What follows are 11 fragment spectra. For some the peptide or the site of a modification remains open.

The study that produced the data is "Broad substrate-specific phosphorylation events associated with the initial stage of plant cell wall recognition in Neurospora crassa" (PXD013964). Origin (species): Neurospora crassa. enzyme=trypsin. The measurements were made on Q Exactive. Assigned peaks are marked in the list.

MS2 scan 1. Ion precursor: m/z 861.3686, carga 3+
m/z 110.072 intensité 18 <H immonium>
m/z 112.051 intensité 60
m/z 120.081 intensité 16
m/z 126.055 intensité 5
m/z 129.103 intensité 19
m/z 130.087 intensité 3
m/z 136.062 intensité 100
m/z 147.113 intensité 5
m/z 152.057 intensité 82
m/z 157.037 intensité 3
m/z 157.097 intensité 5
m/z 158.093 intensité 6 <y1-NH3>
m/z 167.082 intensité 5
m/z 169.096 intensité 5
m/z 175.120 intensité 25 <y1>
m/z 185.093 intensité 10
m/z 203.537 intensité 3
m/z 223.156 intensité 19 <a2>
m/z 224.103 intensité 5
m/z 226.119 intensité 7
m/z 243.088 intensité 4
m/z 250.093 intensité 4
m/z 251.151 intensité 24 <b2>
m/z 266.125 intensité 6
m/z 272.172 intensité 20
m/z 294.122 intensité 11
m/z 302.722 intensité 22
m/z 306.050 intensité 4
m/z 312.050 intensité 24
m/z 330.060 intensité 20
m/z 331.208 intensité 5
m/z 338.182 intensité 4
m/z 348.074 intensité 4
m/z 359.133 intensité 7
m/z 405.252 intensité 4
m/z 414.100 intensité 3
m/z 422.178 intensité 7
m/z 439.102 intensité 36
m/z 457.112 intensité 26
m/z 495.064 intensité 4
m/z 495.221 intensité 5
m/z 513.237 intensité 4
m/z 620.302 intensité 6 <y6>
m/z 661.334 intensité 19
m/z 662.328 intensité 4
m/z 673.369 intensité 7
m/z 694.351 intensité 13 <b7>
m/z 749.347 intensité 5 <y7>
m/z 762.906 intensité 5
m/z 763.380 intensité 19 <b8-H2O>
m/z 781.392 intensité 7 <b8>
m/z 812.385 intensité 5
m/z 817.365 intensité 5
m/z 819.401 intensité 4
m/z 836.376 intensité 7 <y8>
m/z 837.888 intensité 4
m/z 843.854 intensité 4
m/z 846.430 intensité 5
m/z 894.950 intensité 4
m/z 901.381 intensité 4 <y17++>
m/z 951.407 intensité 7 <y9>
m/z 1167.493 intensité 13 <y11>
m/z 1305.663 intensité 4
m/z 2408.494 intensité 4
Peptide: HLPATSSSPPSSS[+79.9663]VTDDSETSGAER (prob. 0.40) / HLPATSSSPPSS[+79.9663]SVTDDSETSGAER (prob. 0.25) / HLPATSSSPPS[+79.9663]SSVTDDSETSGAER (prob. 0.20)
The doubt is over which residue is modified.

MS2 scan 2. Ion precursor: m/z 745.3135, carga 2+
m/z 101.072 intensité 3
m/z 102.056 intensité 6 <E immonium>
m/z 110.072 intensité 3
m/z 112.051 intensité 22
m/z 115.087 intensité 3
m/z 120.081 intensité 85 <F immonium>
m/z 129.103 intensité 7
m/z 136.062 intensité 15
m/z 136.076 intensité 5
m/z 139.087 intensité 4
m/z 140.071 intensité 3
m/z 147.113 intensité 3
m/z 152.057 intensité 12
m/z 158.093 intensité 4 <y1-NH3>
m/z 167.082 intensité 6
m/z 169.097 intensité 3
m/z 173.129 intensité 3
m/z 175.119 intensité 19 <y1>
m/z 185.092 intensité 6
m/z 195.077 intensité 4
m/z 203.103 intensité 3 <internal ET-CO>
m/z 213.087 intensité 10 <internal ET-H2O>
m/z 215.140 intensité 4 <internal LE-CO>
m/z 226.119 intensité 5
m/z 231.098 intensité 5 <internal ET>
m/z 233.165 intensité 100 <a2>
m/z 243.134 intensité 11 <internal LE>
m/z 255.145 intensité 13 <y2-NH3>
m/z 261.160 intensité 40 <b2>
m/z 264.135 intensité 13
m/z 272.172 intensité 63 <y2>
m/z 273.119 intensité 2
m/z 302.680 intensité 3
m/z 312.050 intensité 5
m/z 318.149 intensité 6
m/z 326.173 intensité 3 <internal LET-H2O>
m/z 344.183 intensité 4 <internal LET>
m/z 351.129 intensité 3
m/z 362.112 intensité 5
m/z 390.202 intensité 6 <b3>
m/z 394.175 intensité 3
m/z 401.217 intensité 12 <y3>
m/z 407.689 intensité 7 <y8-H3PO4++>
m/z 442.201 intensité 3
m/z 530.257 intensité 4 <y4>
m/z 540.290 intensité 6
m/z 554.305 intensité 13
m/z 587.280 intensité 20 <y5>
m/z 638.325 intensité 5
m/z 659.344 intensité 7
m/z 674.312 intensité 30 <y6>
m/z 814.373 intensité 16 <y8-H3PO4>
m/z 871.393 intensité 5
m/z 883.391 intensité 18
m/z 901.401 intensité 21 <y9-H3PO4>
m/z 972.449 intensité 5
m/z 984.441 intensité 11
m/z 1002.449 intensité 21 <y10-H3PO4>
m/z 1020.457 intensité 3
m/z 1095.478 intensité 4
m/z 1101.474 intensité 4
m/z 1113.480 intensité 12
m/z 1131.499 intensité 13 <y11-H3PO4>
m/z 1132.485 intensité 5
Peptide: FLETSS[+79.9663]ASGEEPR (prob. 0.95)

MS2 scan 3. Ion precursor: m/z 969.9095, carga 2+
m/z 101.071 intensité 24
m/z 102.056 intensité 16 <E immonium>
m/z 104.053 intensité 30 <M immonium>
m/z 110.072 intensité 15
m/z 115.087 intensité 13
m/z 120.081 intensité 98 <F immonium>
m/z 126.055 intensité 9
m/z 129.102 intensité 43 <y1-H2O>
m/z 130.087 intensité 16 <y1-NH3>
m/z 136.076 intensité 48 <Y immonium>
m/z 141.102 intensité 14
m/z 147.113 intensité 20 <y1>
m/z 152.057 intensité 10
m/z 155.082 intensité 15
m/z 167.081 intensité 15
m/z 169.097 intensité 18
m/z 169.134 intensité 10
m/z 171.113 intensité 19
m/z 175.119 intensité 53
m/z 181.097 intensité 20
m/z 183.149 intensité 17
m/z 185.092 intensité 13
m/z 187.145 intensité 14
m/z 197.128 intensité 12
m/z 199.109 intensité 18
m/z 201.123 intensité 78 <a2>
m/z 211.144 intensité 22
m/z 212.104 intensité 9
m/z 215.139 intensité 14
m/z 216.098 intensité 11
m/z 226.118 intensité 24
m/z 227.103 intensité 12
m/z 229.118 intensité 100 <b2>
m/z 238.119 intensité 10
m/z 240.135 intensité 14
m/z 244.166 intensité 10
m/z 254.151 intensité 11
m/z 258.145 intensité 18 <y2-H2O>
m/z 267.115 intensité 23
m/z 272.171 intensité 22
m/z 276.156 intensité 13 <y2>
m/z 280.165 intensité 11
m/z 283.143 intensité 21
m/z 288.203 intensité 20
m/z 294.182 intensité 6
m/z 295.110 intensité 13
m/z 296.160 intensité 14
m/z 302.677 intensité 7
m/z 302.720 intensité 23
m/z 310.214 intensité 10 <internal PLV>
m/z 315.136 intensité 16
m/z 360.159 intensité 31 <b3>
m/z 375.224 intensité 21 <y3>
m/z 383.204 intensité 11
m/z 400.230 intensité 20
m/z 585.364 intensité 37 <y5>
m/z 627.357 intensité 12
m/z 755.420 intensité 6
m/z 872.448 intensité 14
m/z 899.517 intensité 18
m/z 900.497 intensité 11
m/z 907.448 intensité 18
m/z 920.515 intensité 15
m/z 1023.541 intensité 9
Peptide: DIMYFTDDDGT[+79.9663]PLVEK (prob. 0.50) / DIMYFT[+79.9663]DDDGTPLVEK (prob. 0.40)
The doubt is over which residue is modified.

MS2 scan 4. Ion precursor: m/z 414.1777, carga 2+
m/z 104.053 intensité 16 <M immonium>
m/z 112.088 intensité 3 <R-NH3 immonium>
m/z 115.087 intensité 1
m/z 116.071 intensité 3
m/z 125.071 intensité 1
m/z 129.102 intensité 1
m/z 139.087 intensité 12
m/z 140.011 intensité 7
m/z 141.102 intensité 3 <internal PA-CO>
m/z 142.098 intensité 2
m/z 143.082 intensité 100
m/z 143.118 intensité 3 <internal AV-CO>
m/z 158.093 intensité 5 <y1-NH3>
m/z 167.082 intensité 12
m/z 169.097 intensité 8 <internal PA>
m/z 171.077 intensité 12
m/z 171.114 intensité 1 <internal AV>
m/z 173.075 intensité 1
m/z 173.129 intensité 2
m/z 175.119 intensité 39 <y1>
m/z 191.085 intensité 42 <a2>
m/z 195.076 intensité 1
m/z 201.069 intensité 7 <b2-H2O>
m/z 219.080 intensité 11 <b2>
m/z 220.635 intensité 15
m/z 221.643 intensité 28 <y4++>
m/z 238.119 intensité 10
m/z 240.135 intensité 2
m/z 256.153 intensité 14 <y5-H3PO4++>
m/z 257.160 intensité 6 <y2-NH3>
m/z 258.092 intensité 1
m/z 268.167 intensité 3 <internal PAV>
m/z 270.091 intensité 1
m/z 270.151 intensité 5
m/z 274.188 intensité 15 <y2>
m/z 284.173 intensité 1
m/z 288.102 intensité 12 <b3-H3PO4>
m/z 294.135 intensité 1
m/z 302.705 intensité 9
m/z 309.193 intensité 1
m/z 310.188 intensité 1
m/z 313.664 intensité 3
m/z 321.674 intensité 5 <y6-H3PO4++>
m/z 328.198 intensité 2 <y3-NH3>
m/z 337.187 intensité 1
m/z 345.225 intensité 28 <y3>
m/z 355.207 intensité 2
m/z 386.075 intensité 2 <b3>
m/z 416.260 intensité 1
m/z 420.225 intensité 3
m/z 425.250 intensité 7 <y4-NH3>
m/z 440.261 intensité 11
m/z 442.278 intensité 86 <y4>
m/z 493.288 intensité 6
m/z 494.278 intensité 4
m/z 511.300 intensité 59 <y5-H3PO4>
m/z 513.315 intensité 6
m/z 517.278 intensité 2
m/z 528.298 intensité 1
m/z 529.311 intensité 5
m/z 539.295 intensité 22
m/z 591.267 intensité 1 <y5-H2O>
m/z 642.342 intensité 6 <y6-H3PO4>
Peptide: SMS[+79.9663]PAVR (prob. 0.99)

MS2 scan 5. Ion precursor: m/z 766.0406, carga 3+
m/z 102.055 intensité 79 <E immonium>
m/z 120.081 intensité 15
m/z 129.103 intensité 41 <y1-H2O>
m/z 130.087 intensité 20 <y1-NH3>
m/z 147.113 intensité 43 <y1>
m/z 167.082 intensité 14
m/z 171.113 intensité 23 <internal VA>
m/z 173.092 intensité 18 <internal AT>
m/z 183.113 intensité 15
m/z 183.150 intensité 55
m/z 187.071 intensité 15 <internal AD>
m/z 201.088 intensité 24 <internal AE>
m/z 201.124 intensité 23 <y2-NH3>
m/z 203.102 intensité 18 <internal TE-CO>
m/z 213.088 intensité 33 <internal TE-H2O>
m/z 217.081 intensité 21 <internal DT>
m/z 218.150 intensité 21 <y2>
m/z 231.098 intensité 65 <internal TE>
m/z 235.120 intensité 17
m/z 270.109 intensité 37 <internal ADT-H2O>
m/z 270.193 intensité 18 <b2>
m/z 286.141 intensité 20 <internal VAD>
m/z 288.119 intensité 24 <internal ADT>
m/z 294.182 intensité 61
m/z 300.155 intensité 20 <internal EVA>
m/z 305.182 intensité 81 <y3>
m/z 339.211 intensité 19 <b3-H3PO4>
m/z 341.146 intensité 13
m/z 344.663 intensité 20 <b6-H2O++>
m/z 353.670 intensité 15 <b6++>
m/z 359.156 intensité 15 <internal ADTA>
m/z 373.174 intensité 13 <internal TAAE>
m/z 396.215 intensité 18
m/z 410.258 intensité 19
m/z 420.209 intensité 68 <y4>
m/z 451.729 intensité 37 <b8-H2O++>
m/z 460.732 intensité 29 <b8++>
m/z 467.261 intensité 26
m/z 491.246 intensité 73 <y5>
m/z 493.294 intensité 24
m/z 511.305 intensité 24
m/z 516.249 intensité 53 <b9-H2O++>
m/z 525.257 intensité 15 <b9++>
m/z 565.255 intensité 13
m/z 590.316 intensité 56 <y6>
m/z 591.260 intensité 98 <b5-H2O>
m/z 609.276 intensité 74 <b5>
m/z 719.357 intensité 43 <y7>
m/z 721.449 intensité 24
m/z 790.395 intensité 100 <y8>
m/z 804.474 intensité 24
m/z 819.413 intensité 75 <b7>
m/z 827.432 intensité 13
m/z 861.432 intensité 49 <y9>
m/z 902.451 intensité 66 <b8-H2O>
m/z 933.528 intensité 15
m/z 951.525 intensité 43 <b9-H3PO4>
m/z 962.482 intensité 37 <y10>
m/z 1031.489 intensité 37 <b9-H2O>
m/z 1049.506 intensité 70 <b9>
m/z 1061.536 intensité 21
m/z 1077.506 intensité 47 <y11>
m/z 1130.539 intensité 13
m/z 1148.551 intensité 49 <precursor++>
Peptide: RLS[+79.9663]ATPITEVADTAAEVADSAK (prob. 0.90) / RLSAT[+79.9663]PITEVADTAAEVADSAK (prob. 0.10)
The doubt is over which residue is modified.

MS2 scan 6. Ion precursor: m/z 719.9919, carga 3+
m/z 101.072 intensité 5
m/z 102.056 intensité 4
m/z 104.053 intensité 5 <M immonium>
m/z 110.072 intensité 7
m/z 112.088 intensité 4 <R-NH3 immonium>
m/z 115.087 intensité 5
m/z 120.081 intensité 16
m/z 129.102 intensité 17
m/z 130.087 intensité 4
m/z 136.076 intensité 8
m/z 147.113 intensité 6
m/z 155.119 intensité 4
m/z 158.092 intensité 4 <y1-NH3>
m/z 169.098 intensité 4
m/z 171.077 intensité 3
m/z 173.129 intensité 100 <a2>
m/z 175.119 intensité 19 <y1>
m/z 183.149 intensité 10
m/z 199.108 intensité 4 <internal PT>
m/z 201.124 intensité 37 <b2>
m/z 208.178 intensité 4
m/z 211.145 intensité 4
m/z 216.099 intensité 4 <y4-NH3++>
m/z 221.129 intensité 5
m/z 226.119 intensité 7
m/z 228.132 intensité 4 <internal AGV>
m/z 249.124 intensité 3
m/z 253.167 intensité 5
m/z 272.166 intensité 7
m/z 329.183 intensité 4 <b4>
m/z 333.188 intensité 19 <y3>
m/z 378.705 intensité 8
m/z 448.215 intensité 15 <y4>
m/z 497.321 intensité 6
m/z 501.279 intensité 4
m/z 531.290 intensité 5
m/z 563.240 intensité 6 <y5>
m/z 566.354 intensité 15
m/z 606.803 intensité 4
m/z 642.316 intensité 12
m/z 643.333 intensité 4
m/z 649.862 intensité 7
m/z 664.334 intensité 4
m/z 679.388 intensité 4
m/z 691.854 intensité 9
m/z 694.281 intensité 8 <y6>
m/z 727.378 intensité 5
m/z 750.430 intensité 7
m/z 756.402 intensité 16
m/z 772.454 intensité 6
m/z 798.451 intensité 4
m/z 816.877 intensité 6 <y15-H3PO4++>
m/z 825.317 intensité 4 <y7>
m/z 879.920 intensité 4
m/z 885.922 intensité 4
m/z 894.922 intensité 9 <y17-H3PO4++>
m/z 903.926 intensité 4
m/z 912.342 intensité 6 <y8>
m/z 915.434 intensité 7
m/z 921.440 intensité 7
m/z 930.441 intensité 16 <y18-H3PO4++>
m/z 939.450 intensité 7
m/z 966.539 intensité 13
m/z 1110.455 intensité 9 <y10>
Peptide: SLAGVLRPSS[+79.9663]PTSMMDDSAR (prob. 0.85) / SLAGVLRPS[+79.9663]SPTSMMDDSAR (prob. 0.15)
The doubt is over which residue is modified.

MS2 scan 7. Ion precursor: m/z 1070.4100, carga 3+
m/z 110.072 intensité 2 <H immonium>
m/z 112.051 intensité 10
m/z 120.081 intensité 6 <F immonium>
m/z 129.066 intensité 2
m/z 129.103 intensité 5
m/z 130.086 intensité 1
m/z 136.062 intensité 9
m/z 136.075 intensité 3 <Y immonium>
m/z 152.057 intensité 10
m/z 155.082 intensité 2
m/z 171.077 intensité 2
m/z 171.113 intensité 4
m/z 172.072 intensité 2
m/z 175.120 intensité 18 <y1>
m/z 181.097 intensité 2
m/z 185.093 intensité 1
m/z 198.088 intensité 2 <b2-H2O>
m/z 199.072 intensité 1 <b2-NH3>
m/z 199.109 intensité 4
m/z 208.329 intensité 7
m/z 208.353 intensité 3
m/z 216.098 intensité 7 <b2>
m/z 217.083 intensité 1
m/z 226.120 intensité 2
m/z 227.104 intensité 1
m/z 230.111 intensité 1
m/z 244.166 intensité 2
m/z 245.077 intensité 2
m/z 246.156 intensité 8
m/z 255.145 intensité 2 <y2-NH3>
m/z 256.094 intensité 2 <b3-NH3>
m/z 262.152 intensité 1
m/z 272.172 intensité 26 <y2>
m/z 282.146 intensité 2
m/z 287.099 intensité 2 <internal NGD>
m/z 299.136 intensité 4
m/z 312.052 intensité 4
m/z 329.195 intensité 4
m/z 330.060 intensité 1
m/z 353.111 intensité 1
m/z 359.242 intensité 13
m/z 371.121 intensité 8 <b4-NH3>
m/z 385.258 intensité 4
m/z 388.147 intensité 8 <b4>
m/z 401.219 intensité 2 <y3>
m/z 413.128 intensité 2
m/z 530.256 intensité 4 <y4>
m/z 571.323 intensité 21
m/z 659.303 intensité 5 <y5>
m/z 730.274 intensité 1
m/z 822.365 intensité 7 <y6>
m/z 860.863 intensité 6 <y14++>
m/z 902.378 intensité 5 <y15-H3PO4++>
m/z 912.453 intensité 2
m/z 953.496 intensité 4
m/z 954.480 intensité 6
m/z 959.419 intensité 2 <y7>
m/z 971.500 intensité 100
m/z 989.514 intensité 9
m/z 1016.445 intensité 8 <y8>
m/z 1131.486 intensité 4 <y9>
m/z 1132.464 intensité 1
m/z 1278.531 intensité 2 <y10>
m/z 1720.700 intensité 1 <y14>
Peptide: TNGDIDM[+15.9949]SSADANT[+79.9663]PTEDFDGHYEEEPR (prob. 0.95)

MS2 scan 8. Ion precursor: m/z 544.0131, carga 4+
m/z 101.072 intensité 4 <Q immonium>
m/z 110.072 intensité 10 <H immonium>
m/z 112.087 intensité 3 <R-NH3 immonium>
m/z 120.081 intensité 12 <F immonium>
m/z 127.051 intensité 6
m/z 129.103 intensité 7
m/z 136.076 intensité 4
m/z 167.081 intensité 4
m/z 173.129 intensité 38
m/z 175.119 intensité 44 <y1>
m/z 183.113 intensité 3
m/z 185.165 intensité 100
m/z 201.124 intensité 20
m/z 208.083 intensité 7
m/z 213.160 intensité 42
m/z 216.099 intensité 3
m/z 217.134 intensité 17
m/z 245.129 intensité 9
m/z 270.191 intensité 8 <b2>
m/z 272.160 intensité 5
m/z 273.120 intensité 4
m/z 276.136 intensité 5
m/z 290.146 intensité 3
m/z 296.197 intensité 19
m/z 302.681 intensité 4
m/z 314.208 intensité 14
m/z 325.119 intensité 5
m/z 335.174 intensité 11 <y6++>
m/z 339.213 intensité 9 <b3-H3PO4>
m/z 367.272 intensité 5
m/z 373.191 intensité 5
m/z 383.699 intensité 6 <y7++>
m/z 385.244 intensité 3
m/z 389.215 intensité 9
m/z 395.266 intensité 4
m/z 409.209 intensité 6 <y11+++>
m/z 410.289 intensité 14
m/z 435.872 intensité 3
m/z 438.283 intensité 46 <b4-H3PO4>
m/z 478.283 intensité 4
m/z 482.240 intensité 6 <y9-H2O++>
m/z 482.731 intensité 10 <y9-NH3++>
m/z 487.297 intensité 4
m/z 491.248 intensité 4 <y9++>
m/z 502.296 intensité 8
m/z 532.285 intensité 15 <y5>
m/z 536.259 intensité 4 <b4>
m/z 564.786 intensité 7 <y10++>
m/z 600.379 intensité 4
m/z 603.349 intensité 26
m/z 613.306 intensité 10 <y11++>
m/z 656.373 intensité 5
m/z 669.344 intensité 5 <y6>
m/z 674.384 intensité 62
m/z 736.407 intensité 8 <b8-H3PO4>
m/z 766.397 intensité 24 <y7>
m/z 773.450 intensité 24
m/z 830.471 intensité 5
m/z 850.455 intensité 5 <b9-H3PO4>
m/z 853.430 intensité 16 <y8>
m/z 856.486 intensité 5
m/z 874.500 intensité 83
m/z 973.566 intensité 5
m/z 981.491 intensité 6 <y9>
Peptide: RLS[+79.9663]VPSGGNPFQSPHGSNVR (prob. 0.99)

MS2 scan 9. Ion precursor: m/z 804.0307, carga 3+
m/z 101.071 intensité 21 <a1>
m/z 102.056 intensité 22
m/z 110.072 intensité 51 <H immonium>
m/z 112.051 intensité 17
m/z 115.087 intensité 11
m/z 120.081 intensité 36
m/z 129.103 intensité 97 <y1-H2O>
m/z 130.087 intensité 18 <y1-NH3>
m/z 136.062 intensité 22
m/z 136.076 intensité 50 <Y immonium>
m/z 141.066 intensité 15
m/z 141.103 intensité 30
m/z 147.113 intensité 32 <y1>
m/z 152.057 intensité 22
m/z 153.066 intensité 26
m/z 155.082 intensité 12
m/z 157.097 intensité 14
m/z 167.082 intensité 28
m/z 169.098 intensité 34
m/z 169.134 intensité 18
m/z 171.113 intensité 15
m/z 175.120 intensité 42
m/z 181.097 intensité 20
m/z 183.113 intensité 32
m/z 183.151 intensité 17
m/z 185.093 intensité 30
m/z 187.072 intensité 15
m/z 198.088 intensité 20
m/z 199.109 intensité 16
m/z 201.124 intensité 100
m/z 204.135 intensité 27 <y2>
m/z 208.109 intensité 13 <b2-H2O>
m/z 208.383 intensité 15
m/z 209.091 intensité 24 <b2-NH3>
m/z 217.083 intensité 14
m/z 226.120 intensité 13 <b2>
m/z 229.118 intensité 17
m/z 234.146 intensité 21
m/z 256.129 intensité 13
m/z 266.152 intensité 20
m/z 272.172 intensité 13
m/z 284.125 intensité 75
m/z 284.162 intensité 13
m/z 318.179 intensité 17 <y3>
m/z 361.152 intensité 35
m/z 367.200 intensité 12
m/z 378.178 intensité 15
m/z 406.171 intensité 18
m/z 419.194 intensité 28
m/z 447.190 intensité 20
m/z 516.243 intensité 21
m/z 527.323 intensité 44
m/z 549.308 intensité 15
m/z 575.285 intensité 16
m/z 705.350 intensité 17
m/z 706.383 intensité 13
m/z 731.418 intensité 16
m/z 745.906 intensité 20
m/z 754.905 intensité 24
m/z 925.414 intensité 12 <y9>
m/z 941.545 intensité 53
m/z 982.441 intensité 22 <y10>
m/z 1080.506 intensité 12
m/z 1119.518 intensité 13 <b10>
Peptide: QPTNPS[+79.9663]VTTLTAHGGYGMQANGK (prob. 0.40) / QPT[+79.9663]NPSVTTLTAHGGYGMQANGK (prob. 0.20) / QPTNPSVTTLT[+79.9663]AHGGYGMQANGK (prob. 0.10) / QPTNPSVTT[+79.9663]LTAHGGYGMQANGK (prob. 0.05)
The doubt is over which residue is modified.

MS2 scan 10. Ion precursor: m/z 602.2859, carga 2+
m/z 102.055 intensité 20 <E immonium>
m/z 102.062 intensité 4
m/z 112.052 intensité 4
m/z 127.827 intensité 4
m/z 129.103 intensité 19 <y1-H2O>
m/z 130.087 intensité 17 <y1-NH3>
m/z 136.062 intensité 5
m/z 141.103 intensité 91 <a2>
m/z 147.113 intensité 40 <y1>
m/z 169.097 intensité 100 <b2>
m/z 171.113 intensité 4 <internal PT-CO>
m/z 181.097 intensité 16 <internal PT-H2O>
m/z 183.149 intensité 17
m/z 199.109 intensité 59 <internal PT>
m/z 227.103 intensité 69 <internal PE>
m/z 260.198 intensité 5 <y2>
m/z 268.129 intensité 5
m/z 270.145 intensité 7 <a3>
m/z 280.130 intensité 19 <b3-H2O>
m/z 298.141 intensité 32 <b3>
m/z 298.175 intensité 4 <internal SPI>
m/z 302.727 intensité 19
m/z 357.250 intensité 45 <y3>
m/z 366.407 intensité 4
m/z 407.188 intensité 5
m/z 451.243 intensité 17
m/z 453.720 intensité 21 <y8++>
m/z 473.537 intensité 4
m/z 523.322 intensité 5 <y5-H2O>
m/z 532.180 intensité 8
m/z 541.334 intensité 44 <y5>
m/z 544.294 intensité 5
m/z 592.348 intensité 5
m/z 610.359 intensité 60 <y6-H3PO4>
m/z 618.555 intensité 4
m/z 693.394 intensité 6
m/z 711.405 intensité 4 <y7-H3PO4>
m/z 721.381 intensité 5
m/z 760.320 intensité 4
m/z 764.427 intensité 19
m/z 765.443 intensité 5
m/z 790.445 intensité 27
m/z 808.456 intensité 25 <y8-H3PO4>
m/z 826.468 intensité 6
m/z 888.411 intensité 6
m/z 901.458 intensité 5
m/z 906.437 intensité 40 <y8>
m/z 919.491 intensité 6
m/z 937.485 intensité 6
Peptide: APEPTS[+79.9663]PSPIK (prob. 0.98)

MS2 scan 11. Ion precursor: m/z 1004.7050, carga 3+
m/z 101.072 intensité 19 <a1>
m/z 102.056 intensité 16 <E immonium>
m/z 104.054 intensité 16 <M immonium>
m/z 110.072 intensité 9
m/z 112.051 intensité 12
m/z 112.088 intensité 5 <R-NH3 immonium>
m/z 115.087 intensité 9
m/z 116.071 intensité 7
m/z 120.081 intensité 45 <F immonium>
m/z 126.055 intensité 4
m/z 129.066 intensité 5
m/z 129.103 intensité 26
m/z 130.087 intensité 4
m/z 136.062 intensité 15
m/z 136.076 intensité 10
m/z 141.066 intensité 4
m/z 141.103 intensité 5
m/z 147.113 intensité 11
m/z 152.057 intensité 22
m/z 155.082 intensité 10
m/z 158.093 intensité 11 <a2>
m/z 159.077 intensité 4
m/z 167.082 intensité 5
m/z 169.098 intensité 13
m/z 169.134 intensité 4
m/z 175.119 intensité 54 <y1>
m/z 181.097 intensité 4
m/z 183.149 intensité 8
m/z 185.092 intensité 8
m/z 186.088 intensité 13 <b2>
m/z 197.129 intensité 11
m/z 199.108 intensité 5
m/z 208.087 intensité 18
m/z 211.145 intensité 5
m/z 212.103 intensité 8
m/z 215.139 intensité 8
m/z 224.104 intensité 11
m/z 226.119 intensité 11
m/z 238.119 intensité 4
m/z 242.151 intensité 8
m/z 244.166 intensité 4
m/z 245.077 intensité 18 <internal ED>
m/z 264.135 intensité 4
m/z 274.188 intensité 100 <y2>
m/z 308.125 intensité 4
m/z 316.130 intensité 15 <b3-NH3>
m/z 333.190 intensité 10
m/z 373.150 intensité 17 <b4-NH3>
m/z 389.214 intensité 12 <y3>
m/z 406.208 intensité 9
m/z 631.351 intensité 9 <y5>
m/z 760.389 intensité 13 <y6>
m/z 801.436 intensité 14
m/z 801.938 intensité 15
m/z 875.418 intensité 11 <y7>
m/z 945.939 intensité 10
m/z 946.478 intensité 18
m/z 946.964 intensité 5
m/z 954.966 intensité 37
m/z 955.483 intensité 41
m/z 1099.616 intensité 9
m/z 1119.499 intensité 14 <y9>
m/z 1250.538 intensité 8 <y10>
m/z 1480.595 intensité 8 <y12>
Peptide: QGFGMS[+79.9663]DDQEDELDDMDEDENKDVR (prob. 0.90)